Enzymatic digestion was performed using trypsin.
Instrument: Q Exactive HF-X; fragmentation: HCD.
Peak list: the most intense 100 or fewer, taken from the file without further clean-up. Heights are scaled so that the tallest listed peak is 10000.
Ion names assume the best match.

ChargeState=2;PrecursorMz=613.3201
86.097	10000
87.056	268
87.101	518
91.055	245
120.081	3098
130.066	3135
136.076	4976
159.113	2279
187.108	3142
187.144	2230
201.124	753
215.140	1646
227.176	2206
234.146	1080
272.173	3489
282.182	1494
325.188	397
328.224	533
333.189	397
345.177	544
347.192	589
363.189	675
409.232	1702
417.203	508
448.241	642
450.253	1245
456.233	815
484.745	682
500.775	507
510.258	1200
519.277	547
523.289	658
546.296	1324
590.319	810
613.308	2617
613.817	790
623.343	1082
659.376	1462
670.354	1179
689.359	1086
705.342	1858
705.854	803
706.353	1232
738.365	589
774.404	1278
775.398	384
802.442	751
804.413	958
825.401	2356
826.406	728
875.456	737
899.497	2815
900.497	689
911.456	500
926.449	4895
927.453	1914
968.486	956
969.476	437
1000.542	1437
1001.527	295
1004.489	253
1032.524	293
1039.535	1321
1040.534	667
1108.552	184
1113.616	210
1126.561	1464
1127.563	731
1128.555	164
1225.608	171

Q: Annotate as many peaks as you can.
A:
ion	m/z
y2	234.15
y3	363.19
y4	510.26
y5	623.34
y6	738.37
y7	825.40
y8	926.45
y9	1039.54
y10	1126.56
b2	187.11
y3-18	345.18
y10-18	1108.55
b3-18	282.18
a2	159.11
int(SI)	201.12
L/I immonium	86.10
F immonium	120.08
L/I immonium M+1	87.10
y7 M+1	826.41
y8 M+1	927.45
y9 M+1	1040.53
y10 M+1	1127.56

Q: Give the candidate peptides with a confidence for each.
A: VSITSDLFESK
Probability correct: 99%
Likely co-fragmented peptide: TLKGETTTEAVDAATAEK [z=3] - b2 215.14, y3 347.19, y4 448.24, y5 519.28, y6 590.32, y7 705.34, y8 804.41, y10 1004.49, b10 1032.52